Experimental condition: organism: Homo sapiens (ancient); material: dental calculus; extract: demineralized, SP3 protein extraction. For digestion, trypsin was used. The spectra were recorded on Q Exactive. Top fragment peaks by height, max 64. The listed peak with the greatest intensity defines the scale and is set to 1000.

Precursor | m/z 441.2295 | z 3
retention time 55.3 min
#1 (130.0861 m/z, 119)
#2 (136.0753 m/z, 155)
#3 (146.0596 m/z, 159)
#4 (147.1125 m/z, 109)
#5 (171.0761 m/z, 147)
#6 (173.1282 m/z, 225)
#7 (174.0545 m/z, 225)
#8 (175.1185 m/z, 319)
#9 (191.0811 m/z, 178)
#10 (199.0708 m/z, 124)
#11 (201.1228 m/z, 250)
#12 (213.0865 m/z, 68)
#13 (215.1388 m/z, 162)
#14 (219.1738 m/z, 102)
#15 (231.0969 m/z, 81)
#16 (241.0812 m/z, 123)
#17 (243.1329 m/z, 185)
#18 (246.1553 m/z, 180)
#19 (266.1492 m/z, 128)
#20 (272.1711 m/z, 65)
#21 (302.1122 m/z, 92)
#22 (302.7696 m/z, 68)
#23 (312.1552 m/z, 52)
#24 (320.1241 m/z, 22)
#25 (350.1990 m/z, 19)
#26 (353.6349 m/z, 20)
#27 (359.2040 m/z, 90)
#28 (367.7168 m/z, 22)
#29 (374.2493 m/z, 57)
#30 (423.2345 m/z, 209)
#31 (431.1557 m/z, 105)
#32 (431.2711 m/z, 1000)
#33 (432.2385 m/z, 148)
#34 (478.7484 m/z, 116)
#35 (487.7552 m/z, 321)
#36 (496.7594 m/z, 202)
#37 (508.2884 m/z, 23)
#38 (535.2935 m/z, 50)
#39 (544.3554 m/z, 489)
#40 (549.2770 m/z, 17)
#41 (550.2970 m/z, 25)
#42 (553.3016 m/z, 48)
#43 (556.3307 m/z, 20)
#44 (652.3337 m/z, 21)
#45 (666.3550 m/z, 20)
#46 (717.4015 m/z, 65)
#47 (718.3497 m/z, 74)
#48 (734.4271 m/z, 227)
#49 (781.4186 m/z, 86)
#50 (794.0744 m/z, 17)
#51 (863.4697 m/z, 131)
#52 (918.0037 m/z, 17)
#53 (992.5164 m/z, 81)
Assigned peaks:
  175.12 y_1 +R
  246.16 y_2 +A
  374.25 y_3 +K
  431.27 y_4 +G
  544.36 y_5 +I
  734.43 y_6 +W(+3.99)
  367.72 y_6^2
  863.47 y_7 +E
  432.24 y_7^2
  992.52 y_8 +E
  496.76 y_8^2
  553.30 y_9^2 +L
  717.40 y_6-NH3
  359.20 y_6-NH3^2
  423.23 y_7-H2O^2
  487.76 y_8-H2O^2
  199.07 b_2-H2O
  312.16 b_3-H2O
  173.13 int(SL-CO)
  201.12 int(SL)
  215.14 int(LE-CO)
  243.13 int(LE)
  302.11 int(EW(+3.99)-H2O)
  320.12 int(EW(+3.99))
Putative peptide: ESLEEW(+3.99)IGKAR - 0.90
PTMs: oxidation to kynurenine on W6; Molecular formula: C57H92N16O20; Cleavages seen: 9 of 10; Observed mass: 1320.667 Da